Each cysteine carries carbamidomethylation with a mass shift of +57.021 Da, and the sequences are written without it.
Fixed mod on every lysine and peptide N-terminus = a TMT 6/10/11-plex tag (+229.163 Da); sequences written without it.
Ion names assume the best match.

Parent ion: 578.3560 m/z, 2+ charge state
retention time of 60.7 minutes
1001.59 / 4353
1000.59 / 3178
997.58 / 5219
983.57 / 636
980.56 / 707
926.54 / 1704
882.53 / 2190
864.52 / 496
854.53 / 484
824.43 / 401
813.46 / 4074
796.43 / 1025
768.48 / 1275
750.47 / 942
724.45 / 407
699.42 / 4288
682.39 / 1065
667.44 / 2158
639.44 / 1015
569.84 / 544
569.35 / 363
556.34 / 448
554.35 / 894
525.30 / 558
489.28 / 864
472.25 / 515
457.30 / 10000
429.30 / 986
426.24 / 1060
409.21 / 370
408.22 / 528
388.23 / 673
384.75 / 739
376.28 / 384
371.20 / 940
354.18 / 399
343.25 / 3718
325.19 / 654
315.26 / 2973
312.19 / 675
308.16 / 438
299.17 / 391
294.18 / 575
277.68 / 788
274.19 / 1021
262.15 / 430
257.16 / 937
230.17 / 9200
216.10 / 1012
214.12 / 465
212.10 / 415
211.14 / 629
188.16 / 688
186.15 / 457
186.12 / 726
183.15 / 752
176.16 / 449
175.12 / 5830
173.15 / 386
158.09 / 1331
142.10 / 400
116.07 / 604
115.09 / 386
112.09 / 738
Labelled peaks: 175.12 -> y(1), 274.19 -> y(2), 388.23 -> y(3), 489.28 -> y(4), 699.42 -> y(6), 813.46 -> y(7), 343.25 -> b(1), 457.30 -> b(2), 554.35 -> b(3), 667.44 -> b(4), 768.48 -> b(5), 882.53 -> b(6), 158.09 -> y(1)-17, 257.16 -> y(2)-17, 371.20 -> y(3)-17, 472.25 -> y(4)-17, 682.39 -> y(6)-17, 796.43 -> y(7)-17, 750.47 -> b(5)-18, 864.52 -> b(6)-18, 315.26 -> a(1), 429.30 -> a(2), 639.44 -> a(4), 854.53 -> a(6), 569.35 -> p-18^2+, 569.84 -> p-17^2+, 183.15 -> int PL-28, 186.12 -> int NV-28, 211.14 -> int PL, 212.10 -> int NP, 214.12 -> int NV, 216.10 -> int TN, 294.18 -> int PLT-18, 312.19 -> int PLT, 325.19 -> int NPL, 426.24 -> int NPLT, 525.30 -> int PLTNV, 112.09 -> imm. R-17, 230.17 -> intact tag
Candidates:
#1 LNPLTNVR (99%)
Modified residues: only the fixed ones | Elemental formula: C48[13C]4H91N14[15N]O14 | Calculated mass: 1154.6974 Da | Precursor mass error: +0.0 ppm | Share of listed intensity explained: 73% | Cleavages seen: 7 of 7 | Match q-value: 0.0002 | Protein's organism: Drosophila melanogaster | Order taken from the database: none

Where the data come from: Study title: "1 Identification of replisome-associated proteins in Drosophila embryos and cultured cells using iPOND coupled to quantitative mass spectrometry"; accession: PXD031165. The sample was prepared from Drosophila melanogaster. Sample details: extract: iPOND streptavidin pull-down of EdU-labelled nascent chromatin; multiplexed conditions: EdU pulse and thymidine chase replicates. Proteins were digested with trypsin. Ion dissociation was performed by HCD.